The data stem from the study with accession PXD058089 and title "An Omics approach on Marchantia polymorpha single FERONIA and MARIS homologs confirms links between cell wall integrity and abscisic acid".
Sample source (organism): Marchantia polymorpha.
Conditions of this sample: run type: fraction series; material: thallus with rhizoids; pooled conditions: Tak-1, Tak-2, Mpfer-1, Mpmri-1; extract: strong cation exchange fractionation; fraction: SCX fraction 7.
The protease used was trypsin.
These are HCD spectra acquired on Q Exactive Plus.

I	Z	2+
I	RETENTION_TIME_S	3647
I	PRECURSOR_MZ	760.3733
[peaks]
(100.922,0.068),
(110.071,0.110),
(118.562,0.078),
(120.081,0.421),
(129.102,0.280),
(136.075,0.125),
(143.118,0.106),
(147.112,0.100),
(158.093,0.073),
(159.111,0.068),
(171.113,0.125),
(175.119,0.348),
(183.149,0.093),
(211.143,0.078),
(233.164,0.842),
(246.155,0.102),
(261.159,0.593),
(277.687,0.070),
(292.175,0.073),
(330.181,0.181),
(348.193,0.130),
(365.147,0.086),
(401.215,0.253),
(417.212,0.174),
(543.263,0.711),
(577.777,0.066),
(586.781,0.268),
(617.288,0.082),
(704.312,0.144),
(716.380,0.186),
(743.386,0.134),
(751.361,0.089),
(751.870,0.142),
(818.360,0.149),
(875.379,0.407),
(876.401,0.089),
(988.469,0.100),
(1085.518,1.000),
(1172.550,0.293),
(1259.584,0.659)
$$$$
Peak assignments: {"y1": 175.119, "y3": 401.215, "y5": 617.288, "y6": 704.312, "y7": 818.360, "y8": 875.379, "y9": 988.469, "y10": 1085.518, "y10^2": 543.263, "y11": 1172.550, "y11^2": 586.781, "y12": 1259.584, "b2": 261.159, "b3": 348.193, "y1-NH3": 158.093, "y11-H2O^2": 577.777, "b3-H2O": 330.181, "b4-H2O": 417.212, "a2": 233.164, "prec-H2O^2": 751.361, "internal-LG-CO": 143.118, "internal-LG": 171.113, "internal-PL-CO": 183.149, "internal-PL": 211.143, "immonium F": 120.081}
Best hit: IFSSPLGNSSEPER
Estimated confidence: 0.99
Mods: none | Monoisotopic mass: 1518.7314 Da | Precursor mass error: +0.4 ppm | Share of listed intensity explained: 81% | Precursor neutral mass: 1518.732 Da | Order not shown by the fragments: I1-F2, S10-E11, P12-E13